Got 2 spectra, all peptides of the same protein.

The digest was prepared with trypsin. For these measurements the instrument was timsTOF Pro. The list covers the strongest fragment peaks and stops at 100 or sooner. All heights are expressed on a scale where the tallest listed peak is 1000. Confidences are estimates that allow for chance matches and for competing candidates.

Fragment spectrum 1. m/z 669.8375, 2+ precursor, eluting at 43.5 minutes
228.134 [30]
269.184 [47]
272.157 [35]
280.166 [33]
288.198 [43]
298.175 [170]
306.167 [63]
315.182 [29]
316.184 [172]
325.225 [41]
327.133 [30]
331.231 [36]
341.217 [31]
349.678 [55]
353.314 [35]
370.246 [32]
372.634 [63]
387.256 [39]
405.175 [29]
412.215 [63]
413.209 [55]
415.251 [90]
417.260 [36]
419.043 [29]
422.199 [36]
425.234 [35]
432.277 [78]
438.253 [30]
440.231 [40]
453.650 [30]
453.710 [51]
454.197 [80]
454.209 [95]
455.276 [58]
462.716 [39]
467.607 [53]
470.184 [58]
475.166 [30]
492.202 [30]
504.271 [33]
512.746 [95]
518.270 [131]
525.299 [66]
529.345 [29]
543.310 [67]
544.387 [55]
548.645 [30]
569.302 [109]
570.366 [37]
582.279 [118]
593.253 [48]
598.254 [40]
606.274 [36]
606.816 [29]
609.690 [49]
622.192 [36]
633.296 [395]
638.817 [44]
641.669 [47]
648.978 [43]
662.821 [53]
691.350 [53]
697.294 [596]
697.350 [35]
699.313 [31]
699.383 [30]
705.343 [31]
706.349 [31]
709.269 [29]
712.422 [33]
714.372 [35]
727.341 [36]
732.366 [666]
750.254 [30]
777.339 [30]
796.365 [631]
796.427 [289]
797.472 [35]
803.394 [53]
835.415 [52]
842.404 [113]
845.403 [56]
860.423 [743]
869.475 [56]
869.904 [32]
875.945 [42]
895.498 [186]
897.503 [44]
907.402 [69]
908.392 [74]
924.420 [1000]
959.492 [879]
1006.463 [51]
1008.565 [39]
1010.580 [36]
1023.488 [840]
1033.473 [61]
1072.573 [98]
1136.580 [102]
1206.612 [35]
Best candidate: TTIVQVDM[+15.9949]M[+15.9949]IR
Certainty: 99%
Assigned peaks:
924.42: y7
959.49: y8-64
1023.49: y8
860.42: y7-64
732.37: y6-64
796.37: y6
697.29: y5
633.30: y5-64
316.18: b3
298.18: b3-18
518.27: y4-64
1136.58: y9
1072.57: y9-64
415.25: b4
454.20: y7-17^2+
907.40: y7-17
543.31: b5
525.30: b5-18
1033.47: b9-18
453.71: y7-18^2+
1006.46: y8-17
288.20: y2
387.26: a4
462.72: y7^2+
341.22: int. IVQ

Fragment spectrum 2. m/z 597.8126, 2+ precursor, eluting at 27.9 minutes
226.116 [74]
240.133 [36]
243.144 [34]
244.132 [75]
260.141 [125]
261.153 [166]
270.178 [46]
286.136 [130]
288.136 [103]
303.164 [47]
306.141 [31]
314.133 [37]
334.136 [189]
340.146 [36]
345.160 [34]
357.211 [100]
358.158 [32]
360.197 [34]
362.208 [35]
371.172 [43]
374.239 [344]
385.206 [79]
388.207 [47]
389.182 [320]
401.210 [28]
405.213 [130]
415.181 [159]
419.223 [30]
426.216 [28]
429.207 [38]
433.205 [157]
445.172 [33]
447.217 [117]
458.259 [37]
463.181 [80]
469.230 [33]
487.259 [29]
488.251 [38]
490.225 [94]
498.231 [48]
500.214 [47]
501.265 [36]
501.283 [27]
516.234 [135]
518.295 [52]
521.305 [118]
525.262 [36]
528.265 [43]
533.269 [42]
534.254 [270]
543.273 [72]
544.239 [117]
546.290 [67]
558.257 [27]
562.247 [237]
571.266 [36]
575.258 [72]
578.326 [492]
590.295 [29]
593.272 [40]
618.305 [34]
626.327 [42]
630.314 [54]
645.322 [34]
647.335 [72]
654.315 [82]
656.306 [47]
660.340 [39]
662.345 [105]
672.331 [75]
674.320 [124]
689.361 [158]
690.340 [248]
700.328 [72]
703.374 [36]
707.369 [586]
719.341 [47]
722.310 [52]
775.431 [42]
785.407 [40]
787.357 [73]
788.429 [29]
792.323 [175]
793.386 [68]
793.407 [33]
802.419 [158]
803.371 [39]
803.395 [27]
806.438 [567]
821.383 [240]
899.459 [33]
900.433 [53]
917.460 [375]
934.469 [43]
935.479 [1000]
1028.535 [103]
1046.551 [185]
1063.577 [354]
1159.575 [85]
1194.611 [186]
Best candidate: MKEVEGFINK
Certainty: 99%
Assigned peaks:
935.48: y8
707.37: y6
806.44: y7
578.33: y5
1063.58: y9
374.24: y3
389.18: b3
690.34: y6-17
821.38: b7
334.14: int. EGF
1194.61: prec
1046.55: y9-17
261.15: y2
415.18: int. EVEG
689.36: y6-18
433.21: int. VEGF
286.14: int. VEG
260.14: b2
674.32: b6
521.31: y4
357.21: y3-17
793.39: a7
656.31: b6-18
371.17: b3-18
934.47: b8
803.37: b7-18
488.25: b4
340.15: int. EVE-18
243.14: y2-18
358.16: int. EVE
788.43: y7-18

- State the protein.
  Serpin domain-containing protein (A0A8C9YKK6, Sander lucioperca).

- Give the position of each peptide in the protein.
  TTIVQVDMMIR (225-235), MKEVEGFINK (272-281).

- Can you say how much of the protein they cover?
  Sequence coverage is 5% (21 of 402 residues).